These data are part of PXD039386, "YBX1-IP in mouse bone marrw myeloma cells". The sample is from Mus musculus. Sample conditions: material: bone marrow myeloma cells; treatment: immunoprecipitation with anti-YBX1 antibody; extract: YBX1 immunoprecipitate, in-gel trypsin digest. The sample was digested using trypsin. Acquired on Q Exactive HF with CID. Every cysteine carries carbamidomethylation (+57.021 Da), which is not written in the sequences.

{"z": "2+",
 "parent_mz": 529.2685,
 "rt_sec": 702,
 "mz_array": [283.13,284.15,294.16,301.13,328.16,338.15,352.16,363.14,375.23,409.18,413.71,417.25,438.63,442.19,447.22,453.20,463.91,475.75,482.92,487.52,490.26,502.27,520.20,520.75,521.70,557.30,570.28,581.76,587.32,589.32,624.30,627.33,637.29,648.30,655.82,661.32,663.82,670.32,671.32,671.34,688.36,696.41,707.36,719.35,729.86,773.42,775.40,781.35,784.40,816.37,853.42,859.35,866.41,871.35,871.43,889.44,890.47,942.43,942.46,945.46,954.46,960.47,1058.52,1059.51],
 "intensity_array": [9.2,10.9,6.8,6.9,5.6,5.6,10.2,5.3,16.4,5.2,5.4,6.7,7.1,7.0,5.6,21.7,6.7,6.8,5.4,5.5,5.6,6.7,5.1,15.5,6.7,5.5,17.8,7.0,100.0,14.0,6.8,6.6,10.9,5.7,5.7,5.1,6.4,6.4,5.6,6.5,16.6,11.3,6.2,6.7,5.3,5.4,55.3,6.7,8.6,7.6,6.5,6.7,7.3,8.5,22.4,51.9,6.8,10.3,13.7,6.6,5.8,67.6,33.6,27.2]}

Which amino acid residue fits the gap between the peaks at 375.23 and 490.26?
Here the gap is 115.03, a match for aspartate (D) with its residue mass of 115.03.

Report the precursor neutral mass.
1056.522 Da, found by subtracting 1.00728 from the m/z and multiplying the difference by 2.

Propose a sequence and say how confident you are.
PANSTPDLSR, 99%

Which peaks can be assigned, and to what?
587.32 is y5 | 960.47 is y9 | 775.40 is y7 | 889.44 is y8 | 871.43 is y8-18 | 453.20 is b5-18 | 570.28 is y5-17 | 688.36 is y6 | 375.23 is y3 | 520.75 is precursor-17^2 | 942.46 is y9-18 | 352.16 is b4-18 | 294.16 is y5^2 | 671.34 is y6-17 | 490.26 is y4

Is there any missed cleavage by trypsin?
Missed cleavages: none.

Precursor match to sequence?
From the calculated m/z, 529.2673, an error of +2.3 ppm follows.